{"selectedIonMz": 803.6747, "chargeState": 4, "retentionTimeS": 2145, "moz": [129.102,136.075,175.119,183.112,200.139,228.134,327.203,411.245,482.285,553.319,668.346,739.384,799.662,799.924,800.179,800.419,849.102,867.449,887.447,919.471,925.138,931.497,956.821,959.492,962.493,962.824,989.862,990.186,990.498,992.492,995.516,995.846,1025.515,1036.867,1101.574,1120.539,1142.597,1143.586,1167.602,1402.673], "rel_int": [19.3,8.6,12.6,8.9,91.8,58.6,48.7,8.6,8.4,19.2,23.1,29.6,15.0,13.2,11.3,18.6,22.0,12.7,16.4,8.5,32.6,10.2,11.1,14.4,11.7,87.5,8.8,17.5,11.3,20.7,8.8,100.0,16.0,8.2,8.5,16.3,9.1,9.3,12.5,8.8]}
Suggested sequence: NLVIIDAREDTEKALKTFEGTQADAAHVR
Conf.: 0.90
Chemical formula: C138H227N41O47 | Theoretical neutral mass: 3210.6633 Da | Intensity explained: 41% | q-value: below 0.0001 | Observed mass: 3210.670 Da
Peak labels:
| m/z | ion |
|---|---|
| 175.119 | y(1) |
| 200.139 | a(2) |
| 228.134 | b(2) |
| 327.203 | b(3) |
| 411.245 | y(3) |
| 482.285 | y(4) |
| 553.319 | y(5) |
| 668.346 | y(6) |
| 739.384 | y(7) |
| 867.449 | y(8) |
| 962.493 | y(26)(3+) |
| 995.516 | y(27)(3+) |
| 1025.515 | y(10) |
| 1402.673 | y(13) |

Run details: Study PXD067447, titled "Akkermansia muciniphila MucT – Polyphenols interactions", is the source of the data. Sample origin: Akkermansia muciniphila ATCC BAA-835. The sample: strain: MucT (ATCC BAA-835); material: cells; medium: basal medium; treatment: vehicle control; time: 21 h. Proteins were digested with trypsin. MS instrument: Orbitrap Exploris 480 | fragmentation: HCD.